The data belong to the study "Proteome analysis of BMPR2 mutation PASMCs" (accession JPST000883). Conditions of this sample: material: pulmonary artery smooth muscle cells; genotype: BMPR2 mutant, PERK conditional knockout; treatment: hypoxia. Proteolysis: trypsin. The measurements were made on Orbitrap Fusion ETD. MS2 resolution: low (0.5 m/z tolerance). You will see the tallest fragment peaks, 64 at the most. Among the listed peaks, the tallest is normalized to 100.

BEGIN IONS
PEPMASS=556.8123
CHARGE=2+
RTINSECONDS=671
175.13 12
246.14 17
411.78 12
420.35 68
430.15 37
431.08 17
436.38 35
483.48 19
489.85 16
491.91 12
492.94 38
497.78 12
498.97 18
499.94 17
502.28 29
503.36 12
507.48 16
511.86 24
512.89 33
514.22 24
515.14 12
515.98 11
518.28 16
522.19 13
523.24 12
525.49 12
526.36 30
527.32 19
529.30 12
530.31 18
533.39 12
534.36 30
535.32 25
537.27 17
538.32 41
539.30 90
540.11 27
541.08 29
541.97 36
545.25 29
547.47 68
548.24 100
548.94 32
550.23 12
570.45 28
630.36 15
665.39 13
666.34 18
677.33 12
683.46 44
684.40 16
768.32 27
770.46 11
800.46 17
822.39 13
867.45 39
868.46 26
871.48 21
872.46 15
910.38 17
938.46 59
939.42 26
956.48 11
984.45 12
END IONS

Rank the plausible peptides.
SGERQPLVAR (firm)

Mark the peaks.
mz,ion
175.13,y1
246.14,y2
420.35,y7 2+
430.15,b4
538.32,y5-NH3
548.24,prec-H2O 2+
666.34,y6-NH3
683.46,y6
684.40,y6 isotope
768.32,b7
867.45,b8
868.46,b8 isotope
938.46,b9
939.42,b9 isotope